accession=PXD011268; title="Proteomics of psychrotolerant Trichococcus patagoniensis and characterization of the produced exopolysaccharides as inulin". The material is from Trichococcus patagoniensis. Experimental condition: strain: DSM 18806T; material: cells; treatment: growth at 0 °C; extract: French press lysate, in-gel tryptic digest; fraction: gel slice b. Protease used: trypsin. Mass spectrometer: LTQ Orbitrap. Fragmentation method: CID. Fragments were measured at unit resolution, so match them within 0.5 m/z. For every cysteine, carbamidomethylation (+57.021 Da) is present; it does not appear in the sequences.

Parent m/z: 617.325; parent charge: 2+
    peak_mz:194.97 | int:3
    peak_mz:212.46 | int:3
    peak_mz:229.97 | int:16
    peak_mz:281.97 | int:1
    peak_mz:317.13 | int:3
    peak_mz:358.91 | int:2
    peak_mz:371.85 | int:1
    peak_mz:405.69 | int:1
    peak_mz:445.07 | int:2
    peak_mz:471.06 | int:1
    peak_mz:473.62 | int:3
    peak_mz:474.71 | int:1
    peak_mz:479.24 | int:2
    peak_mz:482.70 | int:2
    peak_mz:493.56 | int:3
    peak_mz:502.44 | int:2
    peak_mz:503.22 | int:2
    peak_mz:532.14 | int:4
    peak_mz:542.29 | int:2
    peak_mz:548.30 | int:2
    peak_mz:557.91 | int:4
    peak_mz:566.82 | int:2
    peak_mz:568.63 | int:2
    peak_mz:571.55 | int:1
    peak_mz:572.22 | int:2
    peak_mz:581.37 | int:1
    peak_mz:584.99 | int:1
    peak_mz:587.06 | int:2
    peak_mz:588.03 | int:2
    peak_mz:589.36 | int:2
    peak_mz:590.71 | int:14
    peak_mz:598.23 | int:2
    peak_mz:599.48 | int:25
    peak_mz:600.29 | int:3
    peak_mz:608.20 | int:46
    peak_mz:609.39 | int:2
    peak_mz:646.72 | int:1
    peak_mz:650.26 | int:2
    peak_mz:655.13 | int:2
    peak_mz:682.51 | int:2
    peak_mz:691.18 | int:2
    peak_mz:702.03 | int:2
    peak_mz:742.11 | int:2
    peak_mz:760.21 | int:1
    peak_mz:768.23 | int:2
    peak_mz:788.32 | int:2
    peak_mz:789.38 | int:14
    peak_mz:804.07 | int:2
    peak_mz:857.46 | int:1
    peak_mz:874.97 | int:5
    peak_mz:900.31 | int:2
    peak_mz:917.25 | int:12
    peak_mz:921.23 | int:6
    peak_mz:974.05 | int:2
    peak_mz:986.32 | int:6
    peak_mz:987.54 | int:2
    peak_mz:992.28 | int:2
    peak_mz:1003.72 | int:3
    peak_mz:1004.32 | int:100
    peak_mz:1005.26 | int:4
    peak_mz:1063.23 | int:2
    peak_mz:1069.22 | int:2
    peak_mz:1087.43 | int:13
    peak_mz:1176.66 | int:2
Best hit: TQSQSDLDLVK [high]
Modified residues: none
Intensity explained: 60%
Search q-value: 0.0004
Protein's organism: Trichococcus patagoniensis
Order not shown by the fragments: T1-Q2, D6-V10
Labelled peaks:
    peak_mz:194.97 | int:3 | annotation:?
    peak_mz:212.46 | int:3 | annotation:?
    peak_mz:229.97 | int:16 | annotation:b2
    peak_mz:281.97 | int:1 | annotation:?
    peak_mz:317.13 | int:3 | annotation:b3
    peak_mz:358.91 | int:2 | annotation:?
    peak_mz:371.85 | int:1 | annotation:?
    peak_mz:405.69 | int:1 | annotation:?
    peak_mz:445.07 | int:2 | annotation:?
    peak_mz:471.06 | int:1 | annotation:?
    peak_mz:473.62 | int:3 | annotation:?
    peak_mz:474.71 | int:1 | annotation:?
    peak_mz:479.24 | int:2 | annotation:?
    peak_mz:482.70 | int:2 | annotation:?
    peak_mz:493.56 | int:3 | annotation:?
    peak_mz:502.44 | int:2 | annotation:?
    peak_mz:503.22 | int:2 | annotation:?
    peak_mz:532.14 | int:4 | annotation:b5
    peak_mz:542.29 | int:2 | annotation:?
    peak_mz:548.30 | int:2 | annotation:?
    peak_mz:557.91 | int:4 | annotation:?
    peak_mz:566.82 | int:2 | annotation:?
    peak_mz:568.63 | int:2 | annotation:?
    peak_mz:571.55 | int:1 | annotation:?
    peak_mz:572.22 | int:2 | annotation:?
    peak_mz:581.37 | int:1 | annotation:?
    peak_mz:584.99 | int:1 | annotation:?
    peak_mz:587.06 | int:2 | annotation:?
    peak_mz:588.03 | int:2 | annotation:?
    peak_mz:589.36 | int:2 | annotation:?
    peak_mz:590.71 | int:14 | annotation:?
    peak_mz:598.23 | int:2 | annotation:?
    peak_mz:599.48 | int:25 | annotation:?
    peak_mz:600.29 | int:3 | annotation:?
    peak_mz:608.20 | int:46 | annotation:precursor-18^2
    peak_mz:609.39 | int:2 | annotation:?
    peak_mz:646.72 | int:1 | annotation:?
    peak_mz:650.26 | int:2 | annotation:?
    peak_mz:655.13 | int:2 | annotation:?
    peak_mz:682.51 | int:2 | annotation:?
    peak_mz:691.18 | int:2 | annotation:?
    peak_mz:702.03 | int:2 | annotation:?
    peak_mz:742.11 | int:2 | annotation:?
    peak_mz:760.21 | int:1 | annotation:?
    peak_mz:768.23 | int:2 | annotation:?
    peak_mz:788.32 | int:2 | annotation:?
    peak_mz:789.38 | int:14 | annotation:y7
    peak_mz:804.07 | int:2 | annotation:?
    peak_mz:857.46 | int:1 | annotation:?
    peak_mz:874.97 | int:5 | annotation:?
    peak_mz:900.31 | int:2 | annotation:y8-17
    peak_mz:917.25 | int:12 | annotation:y8
    peak_mz:921.23 | int:6 | annotation:?
    peak_mz:974.05 | int:2 | annotation:?
    peak_mz:986.32 | int:6 | annotation:y9-18
    peak_mz:987.54 | int:2 | annotation:?
    peak_mz:992.28 | int:2 | annotation:?
    peak_mz:1003.72 | int:3 | annotation:?
    peak_mz:1004.32 | int:100 | annotation:y9
    peak_mz:1005.26 | int:4 | annotation:y9+i
    peak_mz:1063.23 | int:2 | annotation:?
    peak_mz:1069.22 | int:2 | annotation:?
    peak_mz:1087.43 | int:13 | annotation:b10
    peak_mz:1176.66 | int:2 | annotation:?